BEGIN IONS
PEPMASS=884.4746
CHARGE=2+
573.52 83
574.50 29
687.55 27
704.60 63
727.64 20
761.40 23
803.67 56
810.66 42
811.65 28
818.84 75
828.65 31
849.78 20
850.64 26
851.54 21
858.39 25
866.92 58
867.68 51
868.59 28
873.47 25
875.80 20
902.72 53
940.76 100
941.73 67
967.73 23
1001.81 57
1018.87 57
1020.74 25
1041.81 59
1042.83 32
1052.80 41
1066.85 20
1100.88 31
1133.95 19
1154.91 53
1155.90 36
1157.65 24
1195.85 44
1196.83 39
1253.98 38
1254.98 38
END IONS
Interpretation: EGGTAVVLTGPVNPPGFR
ID confidence: 90%
Modified residues: none; Explained intensity: 49%; Measured neutral mass: 1766.935 Da; Residues the ladder does not order: E1-V6, G10-V12, P14-R18
Fragment annotation: 573.52 -> y5 | 574.50 -> y5 iso1 | 687.55 -> y6 | 727.64 -> b8 | 810.66 -> b9-H2O | 811.65 -> b9-H2O iso1 | 828.65 -> b9 | 875.80 -> prec-H2O²⁺ | 940.76 -> y9 | 941.73 -> y9 iso1 | 1041.81 -> y10 | 1042.83 -> y10 iso1 | 1154.91 -> y11 | 1155.90 -> y11 iso1 | 1195.85 -> b13 | 1196.83 -> b13 iso1 | 1253.98 -> y12 | 1254.98 -> y12 iso1

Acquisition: The analysed material came from Selaginella moellendorffii. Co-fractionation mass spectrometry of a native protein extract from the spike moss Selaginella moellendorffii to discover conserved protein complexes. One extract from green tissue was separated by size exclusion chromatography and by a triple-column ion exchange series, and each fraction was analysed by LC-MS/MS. Sample details: run type: fraction series; material: green tissue; extract: native protein extract, size exclusion chromatography; fraction: SEC fraction 20. Peptides were produced with trypsin as the protease. Acquisition was done on Orbitrap Fusion Lumos. The fragment scans are low resolution (about ±0.5 m/z).